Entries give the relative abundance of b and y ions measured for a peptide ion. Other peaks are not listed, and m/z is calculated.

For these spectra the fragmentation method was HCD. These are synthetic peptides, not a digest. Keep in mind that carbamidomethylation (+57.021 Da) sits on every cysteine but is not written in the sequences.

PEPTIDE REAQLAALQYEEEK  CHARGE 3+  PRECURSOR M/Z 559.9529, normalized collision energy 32
147.113 79 y1
243.127 35 b4++
267.624 3 y4++
276.155 24 y2
299.669 23 b5++
335.188 41 b6++
349.156 20 y5++
370.706 9 b7++
405.198 36 y3
427.248 2 b8++
469.727 4 y7++
485.247 72 b4
505.245 18 y8++
534.241 18 y4
598.331 81 b5
661.335 8 y11++
669.368 43 b6
697.304 63 y5
740.405 100 b7
766.373 3 b13++
825.362 53 y6
853.489 3 b8
938.447 10 y7
981.548 1 b9
1009.484 27 y8
1080.521 5 y9
1193.605 1 y10

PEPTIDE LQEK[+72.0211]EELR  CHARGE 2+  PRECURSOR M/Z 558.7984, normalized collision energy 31
175.119 36 y1
242.150 39 b2
288.203 25 y2
350.679 1 b5++
371.193 4 b3
373.706 5 y5++
415.201 4 b6++
417.246 16 y3
438.227 2 y6++
502.256 5 y7++
546.288 25 y4
571.309 2 b4
700.351 2 b5
746.404 25 y5
829.394 1 b6
875.447 100 y6
1003.505 10 y7

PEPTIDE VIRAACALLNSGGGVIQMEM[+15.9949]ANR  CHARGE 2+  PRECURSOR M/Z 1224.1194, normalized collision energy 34
175.119 100 y1
213.160 32 b2
289.162 9 y2
360.199 14 y3
636.277 22 y5
895.376 14 y7
1107.529 11 y9
1137.064 10 b22++

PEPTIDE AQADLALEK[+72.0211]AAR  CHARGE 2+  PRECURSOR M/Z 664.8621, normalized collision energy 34
175.119 24 y1
200.103 61 b2
246.156 6 y2
271.140 11 b3
317.193 12 y3
380.222 1 y6++
386.167 10 b4
499.251 5 b5
517.309 15 y4
542.288 1 b10++
570.288 2 b6
629.344 1 y11++
646.352 27 y5
759.436 50 y6
830.473 80 y7
943.557 33 y8
1058.584 44 y9
1129.621 100 y10